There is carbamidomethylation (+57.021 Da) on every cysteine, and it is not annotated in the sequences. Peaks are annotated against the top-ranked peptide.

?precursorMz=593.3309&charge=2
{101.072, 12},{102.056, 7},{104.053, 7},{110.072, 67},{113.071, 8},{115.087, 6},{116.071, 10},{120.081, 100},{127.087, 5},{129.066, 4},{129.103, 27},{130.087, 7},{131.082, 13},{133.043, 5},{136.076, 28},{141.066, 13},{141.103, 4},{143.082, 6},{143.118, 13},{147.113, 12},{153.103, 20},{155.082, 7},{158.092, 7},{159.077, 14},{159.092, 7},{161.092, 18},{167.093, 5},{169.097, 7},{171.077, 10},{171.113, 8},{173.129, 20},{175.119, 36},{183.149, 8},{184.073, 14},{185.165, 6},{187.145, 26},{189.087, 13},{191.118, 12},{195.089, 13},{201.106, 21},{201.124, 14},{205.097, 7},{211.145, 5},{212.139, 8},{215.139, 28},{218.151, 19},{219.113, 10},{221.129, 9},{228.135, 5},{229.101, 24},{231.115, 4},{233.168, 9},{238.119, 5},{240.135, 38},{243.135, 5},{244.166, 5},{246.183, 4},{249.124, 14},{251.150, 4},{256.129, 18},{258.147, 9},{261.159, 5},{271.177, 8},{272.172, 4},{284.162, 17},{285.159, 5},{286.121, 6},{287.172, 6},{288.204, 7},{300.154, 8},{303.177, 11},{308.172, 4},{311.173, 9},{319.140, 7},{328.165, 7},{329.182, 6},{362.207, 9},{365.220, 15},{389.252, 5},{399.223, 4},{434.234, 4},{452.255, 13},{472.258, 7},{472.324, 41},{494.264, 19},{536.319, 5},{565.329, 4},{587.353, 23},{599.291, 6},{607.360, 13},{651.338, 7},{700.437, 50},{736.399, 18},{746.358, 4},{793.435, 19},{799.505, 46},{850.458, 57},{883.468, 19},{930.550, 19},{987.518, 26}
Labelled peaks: no ion series assigned
Proposed peptide: unassigned
Precursor neutral mass: 1184.647 Da

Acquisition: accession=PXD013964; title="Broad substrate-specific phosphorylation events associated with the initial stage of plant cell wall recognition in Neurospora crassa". Sample organism: Neurospora crassa. Conditions of this sample: strain: FGSC 2489; genotype: wild type; medium: Vogel's salts, pre-grown on 2% sucrose; treatment: D-galacturonic acid + L-rhamnose; dose: 1 mM each; time: 2 minute. Digestion of the proteins employed trypsin. Instrument used: Q Exactive.